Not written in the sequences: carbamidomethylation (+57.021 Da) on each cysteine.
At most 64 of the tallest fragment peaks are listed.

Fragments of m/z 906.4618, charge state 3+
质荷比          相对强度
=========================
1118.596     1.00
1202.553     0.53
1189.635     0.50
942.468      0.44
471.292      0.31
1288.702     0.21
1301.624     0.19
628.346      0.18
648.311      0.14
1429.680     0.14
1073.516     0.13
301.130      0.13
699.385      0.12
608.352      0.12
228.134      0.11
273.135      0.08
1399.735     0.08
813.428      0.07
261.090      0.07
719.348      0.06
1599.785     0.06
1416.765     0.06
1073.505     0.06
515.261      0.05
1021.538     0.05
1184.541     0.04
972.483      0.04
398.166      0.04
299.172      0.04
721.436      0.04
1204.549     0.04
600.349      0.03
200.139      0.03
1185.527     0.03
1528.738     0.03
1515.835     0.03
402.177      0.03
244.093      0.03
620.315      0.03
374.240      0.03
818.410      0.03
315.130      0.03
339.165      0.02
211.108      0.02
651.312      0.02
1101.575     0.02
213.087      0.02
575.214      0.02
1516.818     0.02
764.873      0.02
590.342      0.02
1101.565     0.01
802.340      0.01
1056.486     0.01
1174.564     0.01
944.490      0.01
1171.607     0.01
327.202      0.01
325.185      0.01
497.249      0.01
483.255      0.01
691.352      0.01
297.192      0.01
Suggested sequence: HYTLIANEMEVQVAPDNALHPGGIK
Match probability: 0.99
PTMs: none
Chemical formula: C120H189N33O37S
Calculated monoisotopic mass: 2716.3643 Da
Bond coverage: 18 of 24
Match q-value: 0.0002
Source protein: Copper-containing nitrite reductase (nirK, A0A060HKX3)
Residues: 42-66
Organism: Nitrososphaera viennensis
Neutral mass: 2716.364 Da
Matched peaks: 200.139 -> internal VQ-CO, 213.087 -> internal PD, 228.134 -> internal VQ, 244.093 -> internal NE, 261.090 -> internal EM, 273.135 -> a2, 299.172 -> internal IAN, 301.130 -> b2, 315.130 -> internal ANE, 325.185 -> internal PGGI, 327.202 -> internal VQV, 374.240 -> y4, 398.166 -> internal APDN, 402.177 -> b3, 471.292 -> y5, 497.249 -> b4-H2O, 515.261 -> b4, 600.349 -> a5, 608.352 -> y6, 628.346 -> b5, 648.311 -> internal PDNALH, 651.312 -> b11^2, 699.385 -> b6, 721.436 -> y7, 764.873 -> b13^2, 813.428 -> b7, 942.468 -> b8, 1021.538 -> y10, 1056.486 -> b9-NH3, 1073.505 -> b9, 1101.565 -> y11-NH3, 1118.596 -> y11, 1174.564 -> a10, 1184.541 -> b10-H2O, 1185.527 -> b10-NH3, 1189.635 -> y12, 1202.553 -> b10, 1288.702 -> y13, 1301.624 -> b11, 1399.735 -> y14-NH3, 1416.765 -> y14, 1429.680 -> b12, 1515.835 -> y15, 1528.738 -> b13, 1599.785 -> b14

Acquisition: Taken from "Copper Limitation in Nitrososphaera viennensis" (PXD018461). The sample derives from Nitrososphaera viennensis EN76. Sample details: strain: EN76; material: cells; treatment: copper limitation (TETA chelator); time: 13 days; extract: TRIzol protein extract. Digestion enzyme: trypsin. Note that the instrument was Q Exactive Plus. Fragments with a clear isotope pattern were recalculated as singly charged ions.